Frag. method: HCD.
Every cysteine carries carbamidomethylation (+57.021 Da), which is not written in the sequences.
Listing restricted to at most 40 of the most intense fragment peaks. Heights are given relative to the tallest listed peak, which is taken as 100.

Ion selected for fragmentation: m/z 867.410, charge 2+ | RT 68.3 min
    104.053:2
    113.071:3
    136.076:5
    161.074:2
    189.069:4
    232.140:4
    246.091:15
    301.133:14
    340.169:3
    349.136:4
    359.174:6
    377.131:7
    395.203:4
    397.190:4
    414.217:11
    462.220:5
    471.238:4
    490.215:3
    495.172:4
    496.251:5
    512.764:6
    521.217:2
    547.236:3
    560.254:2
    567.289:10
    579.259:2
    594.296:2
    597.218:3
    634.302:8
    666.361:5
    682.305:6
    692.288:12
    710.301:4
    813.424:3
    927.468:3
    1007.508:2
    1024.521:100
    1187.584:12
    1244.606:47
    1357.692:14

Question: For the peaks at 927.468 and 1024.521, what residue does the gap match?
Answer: The step is 97.053; proline (P) has residue mass 97.053 and matches it.

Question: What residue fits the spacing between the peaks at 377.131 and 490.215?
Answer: That is a gap of 113.084, so it matches leucine or isoleucine (L/I) (residue mass 113.084).

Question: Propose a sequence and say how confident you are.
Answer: GMGMLGYPNFVATYGR
Confidence in the match: almost certain

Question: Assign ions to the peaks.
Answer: {"immonium M": 104.05, "immonium Y": 136.08, "a2": 161.07, "b2": 189.07, "y2": 232.14, "b3": 246.09, "a4": 349.14, "int. PNF": 359.17, "b4": 377.13, "y3": 395.20, "a5": 462.22, "b5": 490.22, "y4": 496.25, "y9++": 512.76, "b6": 547.24, "y5": 567.29, "y10++": 594.30, "y6": 666.36, "a7": 682.31, "b7-H2O": 692.29, "b7": 710.30, "y7": 813.42, "y8": 927.47, "y9": 1024.52, "y10": 1187.58, "y11": 1244.61, "y12": 1357.69}

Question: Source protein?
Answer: RNA-binding protein Musashi homolog 2 (MSI2, Q96DH6), residues 213 to 228.